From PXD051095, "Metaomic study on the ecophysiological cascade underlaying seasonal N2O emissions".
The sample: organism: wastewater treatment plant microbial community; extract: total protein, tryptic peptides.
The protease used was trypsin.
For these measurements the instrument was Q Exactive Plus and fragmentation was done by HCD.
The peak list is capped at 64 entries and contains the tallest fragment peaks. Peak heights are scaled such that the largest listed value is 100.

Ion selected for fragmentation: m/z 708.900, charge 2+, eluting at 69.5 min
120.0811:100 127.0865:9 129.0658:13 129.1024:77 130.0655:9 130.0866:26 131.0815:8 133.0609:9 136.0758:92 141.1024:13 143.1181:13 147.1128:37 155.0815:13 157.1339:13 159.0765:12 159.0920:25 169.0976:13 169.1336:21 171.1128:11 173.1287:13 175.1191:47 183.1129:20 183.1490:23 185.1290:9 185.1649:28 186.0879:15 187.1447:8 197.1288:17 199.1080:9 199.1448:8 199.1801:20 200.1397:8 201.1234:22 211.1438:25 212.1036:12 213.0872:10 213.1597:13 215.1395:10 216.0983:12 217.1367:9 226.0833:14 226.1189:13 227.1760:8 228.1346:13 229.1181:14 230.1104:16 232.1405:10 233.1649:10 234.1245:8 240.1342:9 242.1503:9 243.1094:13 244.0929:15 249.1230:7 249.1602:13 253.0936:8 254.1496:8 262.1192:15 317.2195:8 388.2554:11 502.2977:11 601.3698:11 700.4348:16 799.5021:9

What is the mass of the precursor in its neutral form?
The m/z less the proton mass (1.00728), all multiplied by 2, is 1415.785 Da.

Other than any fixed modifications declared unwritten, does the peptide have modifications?
No, nothing to report.

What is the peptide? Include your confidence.
1. IDQNFVVVNAGLK (90%)

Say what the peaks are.
  120.0811 F immonium
  129.1024 y1-H2O
  147.1128 y1
  130.0866 y1-NH3
  201.1234 a2
  700.4348 y7
  229.1181 b2
  243.1094 internal NAG
  502.2977 y5
  601.3698 y6
  388.2554 y4
  242.1503 internal AGL
  799.5021 y8
  317.2195 y3

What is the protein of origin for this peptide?
30S ribosomal protein S1 (E4Q23_02305, A0ABX1TV81, Candidatus Accumulibacter), residues 37 to 49 (shared; other genes: 1).